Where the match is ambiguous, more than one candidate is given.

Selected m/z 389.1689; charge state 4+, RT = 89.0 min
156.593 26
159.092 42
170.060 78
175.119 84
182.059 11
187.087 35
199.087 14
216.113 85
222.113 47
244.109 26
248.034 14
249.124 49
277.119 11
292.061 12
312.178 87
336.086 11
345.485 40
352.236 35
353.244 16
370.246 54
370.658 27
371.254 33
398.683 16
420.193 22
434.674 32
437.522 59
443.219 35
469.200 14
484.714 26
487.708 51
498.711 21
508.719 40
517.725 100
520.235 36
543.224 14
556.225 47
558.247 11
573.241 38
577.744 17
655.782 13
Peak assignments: y2++ 156.593, immonium W 159.092, y1+ 175.119, a2+ 216.113, y3++ 222.113, b2+ 244.109, FE-CO internal 249.124, FE internal 277.119, y2+ 312.178, y8+++ 345.485, y10+++ 437.522, y3+ 443.219, y7++ 469.200, y8-H2O++ 508.719, y8++ 517.725, y4+ 558.247, y9-H2O++ 573.241, y10++ 655.782
Candidate sequences:
1. GWFEPIVEDMHR + a calcium ion in place of two protons (+37.947 Da) (site open) - good
Protein's organism: Mus musculus
Observed mass: 1552.646 Da

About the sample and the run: The sample originates from Mus musculus. Conditions of this sample: material: cerebrospinal fluid. Cleavage enzyme: trypsin. The fragmentation method was HCD, and the measurements were made on Q Exactive HF.